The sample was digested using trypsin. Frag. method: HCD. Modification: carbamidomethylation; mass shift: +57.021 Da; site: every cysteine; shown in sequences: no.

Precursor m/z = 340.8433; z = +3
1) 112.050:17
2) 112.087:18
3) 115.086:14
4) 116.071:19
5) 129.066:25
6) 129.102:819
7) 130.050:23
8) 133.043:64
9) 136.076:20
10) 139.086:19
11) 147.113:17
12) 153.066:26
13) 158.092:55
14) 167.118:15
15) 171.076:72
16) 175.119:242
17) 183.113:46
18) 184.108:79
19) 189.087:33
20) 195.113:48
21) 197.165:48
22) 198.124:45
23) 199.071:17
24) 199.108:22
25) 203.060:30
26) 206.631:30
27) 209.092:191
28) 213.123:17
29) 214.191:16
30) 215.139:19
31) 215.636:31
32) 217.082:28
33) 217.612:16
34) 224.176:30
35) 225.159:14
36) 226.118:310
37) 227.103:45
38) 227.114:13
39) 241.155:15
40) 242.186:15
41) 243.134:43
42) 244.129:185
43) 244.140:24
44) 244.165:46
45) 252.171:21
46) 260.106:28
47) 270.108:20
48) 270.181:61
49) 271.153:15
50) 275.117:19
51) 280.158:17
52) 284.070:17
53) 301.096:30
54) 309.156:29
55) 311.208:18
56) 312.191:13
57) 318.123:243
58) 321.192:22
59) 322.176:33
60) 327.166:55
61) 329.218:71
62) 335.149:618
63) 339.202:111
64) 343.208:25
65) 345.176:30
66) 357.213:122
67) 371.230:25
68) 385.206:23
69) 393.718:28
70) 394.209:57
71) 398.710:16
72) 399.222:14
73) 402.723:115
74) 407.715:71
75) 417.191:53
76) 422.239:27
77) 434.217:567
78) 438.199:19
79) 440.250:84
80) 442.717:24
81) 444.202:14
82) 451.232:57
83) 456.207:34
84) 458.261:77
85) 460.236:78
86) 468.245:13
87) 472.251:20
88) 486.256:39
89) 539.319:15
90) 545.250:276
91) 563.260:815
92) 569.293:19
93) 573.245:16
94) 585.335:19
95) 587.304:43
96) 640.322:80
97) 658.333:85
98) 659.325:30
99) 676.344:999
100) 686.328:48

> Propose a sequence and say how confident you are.
TDKLEVCR [0.99]

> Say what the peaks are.
Imm-R-NH3 112.087 | Imm-C(cam) 133.043 | y1-NH3 158.092 | y1 175.119 | a2 189.087 | b2-H2O 199.071 | int. KL-CO 214.191 | int. LE-CO 215.139 | b2 217.082 | y3²⁺ 217.612 | y5³⁺ 226.118 | int. KL 242.186 | int. LE 243.134 | int. DK 244.129 | int. VC 260.106 | y2-NH3 318.123 | b3-H2O 327.166 | y2 335.149 | b3 345.176 | int. DKL 357.213 | int. KLE 371.230 | y6-H2O²⁺ 393.718 | y6-NH3²⁺ 394.209 | y6²⁺ 402.723 | y3-NH3 417.191 | y3 434.217 | b4-H2O 440.250 | y7-H2O²⁺ 451.232 | b4 458.261 | y7²⁺ 460.236 | int. DKLE 486.256 | y4-H2O 545.250 | y4 563.260 | b5-H2O 569.293 | b5 587.304 | y5-H2O 658.333 | y5 676.344